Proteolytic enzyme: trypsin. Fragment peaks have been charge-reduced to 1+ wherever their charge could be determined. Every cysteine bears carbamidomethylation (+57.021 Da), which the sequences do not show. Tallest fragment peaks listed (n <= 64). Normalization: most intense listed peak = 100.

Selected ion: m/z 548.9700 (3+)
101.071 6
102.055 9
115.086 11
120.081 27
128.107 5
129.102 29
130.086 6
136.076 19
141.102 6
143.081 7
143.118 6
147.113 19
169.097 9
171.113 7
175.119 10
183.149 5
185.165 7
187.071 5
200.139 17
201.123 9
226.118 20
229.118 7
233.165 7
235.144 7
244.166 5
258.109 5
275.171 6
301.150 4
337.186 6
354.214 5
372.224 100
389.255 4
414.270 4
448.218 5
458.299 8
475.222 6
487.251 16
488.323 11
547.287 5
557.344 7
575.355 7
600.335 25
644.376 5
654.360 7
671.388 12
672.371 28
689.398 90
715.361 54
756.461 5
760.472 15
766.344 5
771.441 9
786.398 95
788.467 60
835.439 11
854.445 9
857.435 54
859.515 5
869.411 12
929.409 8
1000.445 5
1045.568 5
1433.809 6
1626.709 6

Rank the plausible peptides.
  KIFVSNVAADLDPQK - secure, 99%

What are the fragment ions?
immonium Q at 101.071; internal AA-CO at 115.086; immonium F at 120.081; y1-H2O at 129.102; y1-NH3 at 130.086; internal AA at 143.081; internal VA-CO at 143.118; y1 at 147.113; internal VA at 171.113; internal AD at 187.071; internal DL-CO at 201.123; internal PQ at 226.118; internal DL at 229.118; internal AAD at 258.109; y2 at 275.171; internal VSN at 301.150; y3-H2O at 354.214; y3 at 372.224; b3 at 389.255; internal FVSN at 448.218; y4 at 487.251; b4 at 488.323; b5-H2O at 557.344; b5 at 575.355; y5 at 600.335; b6-H2O at 671.388; b6-NH3 at 672.371; b6 at 689.398; y6 at 715.361; a7 at 760.472; b7-NH3 at 771.441; y7 at 786.398; b7 at 788.467; y8 at 857.435; b10 at 1045.568

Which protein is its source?
UBP1-associated protein 2B-like (LOC104223859, A0A1U7W8Y9, Nicotiana sylvestris), residues 257 to 271.

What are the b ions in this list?
b3, b4, b5, b6, b7 and b10.